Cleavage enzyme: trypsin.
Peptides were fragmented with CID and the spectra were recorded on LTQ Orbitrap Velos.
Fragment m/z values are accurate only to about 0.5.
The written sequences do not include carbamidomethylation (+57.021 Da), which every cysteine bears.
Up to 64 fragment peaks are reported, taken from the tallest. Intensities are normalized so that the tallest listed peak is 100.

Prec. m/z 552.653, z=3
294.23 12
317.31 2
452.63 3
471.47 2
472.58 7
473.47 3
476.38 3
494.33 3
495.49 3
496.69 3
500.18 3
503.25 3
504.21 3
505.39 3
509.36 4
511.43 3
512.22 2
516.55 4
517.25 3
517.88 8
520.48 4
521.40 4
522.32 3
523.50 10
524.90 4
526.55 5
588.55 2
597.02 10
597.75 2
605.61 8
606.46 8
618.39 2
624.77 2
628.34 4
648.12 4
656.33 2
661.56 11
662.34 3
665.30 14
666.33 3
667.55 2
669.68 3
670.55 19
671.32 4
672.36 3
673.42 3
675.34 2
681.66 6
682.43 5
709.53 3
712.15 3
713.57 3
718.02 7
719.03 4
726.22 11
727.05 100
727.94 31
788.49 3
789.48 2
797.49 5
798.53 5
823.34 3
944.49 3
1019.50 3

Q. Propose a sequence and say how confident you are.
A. AK(+4)LEEHFK(+4)NQELR(+6) (99%)

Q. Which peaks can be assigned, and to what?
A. 727.05 is y11^2, 670.55 is y10^2, 665.30 is y5, 294.23 is y2, 661.56 is y10-18^2, 597.02 is y9-18^2, 605.61 is y9^2, 797.49 is y6, 666.33 is y5 M+1, 944.49 is y7, 317.31 is b3